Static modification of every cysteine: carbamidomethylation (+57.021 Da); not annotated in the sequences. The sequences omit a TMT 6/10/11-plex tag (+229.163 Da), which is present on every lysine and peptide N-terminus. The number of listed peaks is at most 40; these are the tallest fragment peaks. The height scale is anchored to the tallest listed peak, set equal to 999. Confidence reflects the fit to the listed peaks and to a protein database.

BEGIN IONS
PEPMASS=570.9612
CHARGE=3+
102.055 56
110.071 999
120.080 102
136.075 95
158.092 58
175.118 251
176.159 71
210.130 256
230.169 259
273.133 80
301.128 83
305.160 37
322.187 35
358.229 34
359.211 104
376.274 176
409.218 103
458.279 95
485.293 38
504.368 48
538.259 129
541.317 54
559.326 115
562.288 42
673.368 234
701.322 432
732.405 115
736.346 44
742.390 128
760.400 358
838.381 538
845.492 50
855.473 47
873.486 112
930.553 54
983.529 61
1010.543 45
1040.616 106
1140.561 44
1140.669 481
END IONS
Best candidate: EVTNSIHYESFR (99%)
PTMs: only the fixed ones
Elemental formula: C73[13C]4H116N19[15N]O24
Theoretical neutral mass: 1709.8576 Da
Share of listed intensity explained: 76%
Protein: Septin-type G domain-containing protein (NEMVEDRAFT_v1g83690, A7RJF9)
Location: 91-102
Measured neutral mass: 1709.862 Da
Ions assigned:
175.118: y1 +R
322.187: y2 +F
409.218: y3 +S
538.259: y4 +E
701.322: y5 +Y
838.381: y6 +H
359.211: b1 +E
458.279: b2 +V
559.326: b3 +T
673.368: b4 +N
760.400: b5 +S
873.486: b6 +I
1010.543: b7 +H
158.092: y1-NH3
305.160: y2-NH3
541.317: b3-H2O
742.390: b5-H2O
855.473: b6-H2O
732.405: a5
845.492: a6
273.133: internal-HY-CO
301.128: internal-HY
102.055: immonium E
110.071: immonium H
120.080: immonium F
136.075: immonium Y
230.169: intact tag

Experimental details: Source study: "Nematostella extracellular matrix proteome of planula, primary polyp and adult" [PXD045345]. The biological material was derived from Nematostella vectensis. The sample: material: decellularized mesoglea (extracellular matrix). Digestion was done with trypsin. Recorded on Q Exactive.